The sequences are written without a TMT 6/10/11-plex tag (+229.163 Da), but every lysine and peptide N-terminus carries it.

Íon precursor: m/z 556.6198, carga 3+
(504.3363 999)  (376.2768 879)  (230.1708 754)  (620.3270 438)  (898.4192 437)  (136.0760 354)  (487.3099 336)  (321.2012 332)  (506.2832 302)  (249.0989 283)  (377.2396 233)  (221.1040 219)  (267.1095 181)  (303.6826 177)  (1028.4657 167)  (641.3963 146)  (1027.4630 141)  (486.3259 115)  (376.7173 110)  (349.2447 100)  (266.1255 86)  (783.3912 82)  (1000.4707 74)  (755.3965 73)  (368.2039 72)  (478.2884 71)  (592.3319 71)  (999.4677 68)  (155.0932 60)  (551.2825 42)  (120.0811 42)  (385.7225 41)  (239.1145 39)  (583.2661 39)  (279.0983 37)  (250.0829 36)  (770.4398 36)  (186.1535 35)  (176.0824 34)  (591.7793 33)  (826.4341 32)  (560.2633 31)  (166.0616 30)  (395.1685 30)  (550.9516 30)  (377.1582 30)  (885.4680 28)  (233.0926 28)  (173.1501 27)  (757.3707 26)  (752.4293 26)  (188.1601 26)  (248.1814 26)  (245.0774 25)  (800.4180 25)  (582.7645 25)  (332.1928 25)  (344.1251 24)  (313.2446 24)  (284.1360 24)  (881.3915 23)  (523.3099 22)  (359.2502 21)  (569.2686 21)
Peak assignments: y1 +K at 376.2768, y2 +Q at 504.3363, y3 +H at 641.3963, y3++ at 321.2012, y4 +E at 770.4398, y4++ at 385.7225, y5 +D at 885.4680, b1 +F at 377.2396, b2 +E at 506.2832, b3 +N at 620.3270, b4 +Y at 783.3912, b5 +D at 898.4192, b6 +E at 1027.4630, b7++ +H at 582.7645, y1-NH3 at 359.2502, y2-H2O at 486.3259, y2-NH3 at 487.3099, y4-H2O at 752.4293, y4-H2O++ at 376.7173, b5-NH3 at 881.3915, a1 at 349.2447, a2 at 478.2884, a3 at 592.3319, a4 at 755.3965, a6 at 999.4677, precursor-NH3+++ at 550.9516, internal EH-CO at 239.1145, internal DE at 245.0774, internal EH-H2O at 249.0989, internal HQ at 266.1255, internal EH at 267.1095, internal YD at 279.0983, internal EHQ-H2O at 377.1582, internal EHQ at 395.1685, imm. F at 120.0811, imm. Y at 136.0760, whole tag at 230.1708, precursor-NH3+++ iso1 at 551.2825, a6 iso1 at 1000.4707, b6 iso1 at 1028.4657
Proposed peptides: {"FENYDEHQK": 0.99}
Formula: C69[13C]8H112N16[15N]2O23 | Precursor error: +1.1 ppm | Share of listed intensity explained: 87% | Bonds covered: 8 of 8 | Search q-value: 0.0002 | From protein: Carbonic anhydrase (CAH7, Q9VH26) | Protein's organism: Drosophila melanogaster | Residues whose order the peaks leave open: none

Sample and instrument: The sample was obtained from Drosophila melanogaster. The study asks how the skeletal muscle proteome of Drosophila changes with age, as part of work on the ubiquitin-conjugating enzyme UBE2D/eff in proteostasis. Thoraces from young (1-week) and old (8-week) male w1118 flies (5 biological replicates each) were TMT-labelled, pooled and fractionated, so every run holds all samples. Conditions of this sample: run type: fraction series; strain: w1118; material: thorax (skeletal muscle), male; mixed conditions: age 1 week and 8 weeks; fraction: 8. Protease: trypsin. MS2 spectra: HCD, acquired on Orbitrap Fusion.